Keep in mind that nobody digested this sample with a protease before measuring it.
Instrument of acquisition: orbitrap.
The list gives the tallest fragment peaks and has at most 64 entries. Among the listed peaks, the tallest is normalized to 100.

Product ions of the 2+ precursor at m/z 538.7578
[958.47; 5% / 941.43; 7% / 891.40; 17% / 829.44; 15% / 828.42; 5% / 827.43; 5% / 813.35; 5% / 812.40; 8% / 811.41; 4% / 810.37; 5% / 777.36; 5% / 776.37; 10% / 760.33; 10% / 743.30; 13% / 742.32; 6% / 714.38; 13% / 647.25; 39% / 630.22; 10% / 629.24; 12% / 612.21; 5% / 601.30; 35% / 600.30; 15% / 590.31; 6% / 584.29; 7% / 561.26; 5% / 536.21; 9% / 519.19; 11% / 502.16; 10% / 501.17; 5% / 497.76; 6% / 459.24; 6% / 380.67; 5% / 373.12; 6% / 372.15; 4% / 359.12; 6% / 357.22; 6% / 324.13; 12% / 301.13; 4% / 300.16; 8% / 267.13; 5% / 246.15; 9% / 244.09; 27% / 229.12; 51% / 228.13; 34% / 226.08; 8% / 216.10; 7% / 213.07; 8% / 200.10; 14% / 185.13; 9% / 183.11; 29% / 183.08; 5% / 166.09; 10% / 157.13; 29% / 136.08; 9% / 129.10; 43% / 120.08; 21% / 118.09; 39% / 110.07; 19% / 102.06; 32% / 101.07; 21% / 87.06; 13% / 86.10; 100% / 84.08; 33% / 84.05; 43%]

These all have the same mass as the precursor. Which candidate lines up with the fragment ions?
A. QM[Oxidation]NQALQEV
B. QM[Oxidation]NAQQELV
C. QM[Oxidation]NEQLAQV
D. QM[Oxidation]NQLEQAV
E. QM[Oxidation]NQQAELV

Answer: C, QM[Oxidation]NEQLAQV.

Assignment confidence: confident
Marked peaks: y1 118.09 | y2 246.15 | b4 519.19 | b5 647.25 | b6 760.33 | y2-H2O 228.13 | y2-NH3 229.12 | y3-NH3 300.16 | b3-NH3 373.12 | b4-H2O 501.17 | b4-NH3 502.16 | b5-H2O 629.24 | b5-NH3 630.22 | b6-H2O 742.32 | b6-NH3 743.30 | b7-H2O 813.35 | a1 101.07 | immonium E-H2O 84.05 | immonium L/I 86.10 | immonium N 87.06 | immonium E 102.06